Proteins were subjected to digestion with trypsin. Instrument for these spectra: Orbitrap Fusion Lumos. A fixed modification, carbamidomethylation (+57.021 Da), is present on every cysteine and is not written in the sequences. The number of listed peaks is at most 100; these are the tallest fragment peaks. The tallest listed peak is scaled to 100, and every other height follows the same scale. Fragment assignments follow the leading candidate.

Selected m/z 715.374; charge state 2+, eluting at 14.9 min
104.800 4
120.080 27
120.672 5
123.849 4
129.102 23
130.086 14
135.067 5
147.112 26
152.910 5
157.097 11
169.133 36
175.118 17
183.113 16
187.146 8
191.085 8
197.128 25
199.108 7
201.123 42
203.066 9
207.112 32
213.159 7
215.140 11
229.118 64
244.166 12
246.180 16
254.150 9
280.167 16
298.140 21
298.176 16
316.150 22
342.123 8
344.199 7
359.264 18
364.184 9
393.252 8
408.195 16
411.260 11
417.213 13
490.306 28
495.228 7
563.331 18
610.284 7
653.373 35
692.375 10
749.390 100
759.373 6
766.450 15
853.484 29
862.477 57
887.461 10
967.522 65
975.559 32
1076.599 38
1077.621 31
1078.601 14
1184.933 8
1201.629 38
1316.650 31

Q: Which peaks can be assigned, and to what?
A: y1 = 147.112; y2 = 246.180; y3 = 359.264; y4 = 490.306; y5 = 653.373; y6 = 766.450; y7 = 853.484; y8 = 967.522; y10 = 1201.629; y11 = 1316.650; b2 = 229.118; b3 = 316.150; y1-H2O = 129.102; y1-NH3 = 130.086; b3-H2O = 298.140; b7-H2O = 759.373; a2 = 201.123; internal DS = 203.066; internal LV = 213.159; internal MLV = 344.199; internal SLY = 364.184; internal LYM = 408.195; internal SLYM = 495.228; Imm-F = 120.080

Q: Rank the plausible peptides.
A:
  IDSFNSLYMLVK	confident, 99%

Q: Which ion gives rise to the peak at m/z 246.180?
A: The signal at m/z 246.180 corresponds to y2, namely the last 2 residues (VK), charge 1+.

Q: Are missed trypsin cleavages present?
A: Count: 0.

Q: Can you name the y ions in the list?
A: y1, y2, y3, y4, y5, y6, y7, y8, y10 and y11.

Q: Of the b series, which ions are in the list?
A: b2 and b3.